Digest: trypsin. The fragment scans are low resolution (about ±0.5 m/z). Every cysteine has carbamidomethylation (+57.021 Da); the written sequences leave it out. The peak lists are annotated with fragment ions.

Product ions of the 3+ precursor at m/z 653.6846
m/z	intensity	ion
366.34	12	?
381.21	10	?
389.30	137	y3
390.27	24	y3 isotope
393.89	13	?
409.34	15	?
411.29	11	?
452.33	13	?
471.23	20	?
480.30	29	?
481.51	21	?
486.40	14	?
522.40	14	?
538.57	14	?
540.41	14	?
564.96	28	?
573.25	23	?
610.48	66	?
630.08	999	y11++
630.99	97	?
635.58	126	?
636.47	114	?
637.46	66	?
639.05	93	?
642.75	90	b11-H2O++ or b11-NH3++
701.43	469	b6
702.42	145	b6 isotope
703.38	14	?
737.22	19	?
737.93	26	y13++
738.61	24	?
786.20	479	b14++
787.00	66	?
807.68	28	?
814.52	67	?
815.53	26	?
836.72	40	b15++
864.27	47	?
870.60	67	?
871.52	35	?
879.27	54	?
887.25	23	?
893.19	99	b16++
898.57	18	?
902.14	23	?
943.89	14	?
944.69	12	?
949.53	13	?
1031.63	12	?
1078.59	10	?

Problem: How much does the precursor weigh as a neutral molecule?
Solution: The expression (m/z − 1.00728) × 3 evaluates to 1958.032 Da.

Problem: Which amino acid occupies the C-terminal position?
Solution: R, arginine.

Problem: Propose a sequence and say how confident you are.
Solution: SQLRTDLPSFRPGDTLR, probability 0.99

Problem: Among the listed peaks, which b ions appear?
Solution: b6, b14, b15 and b16.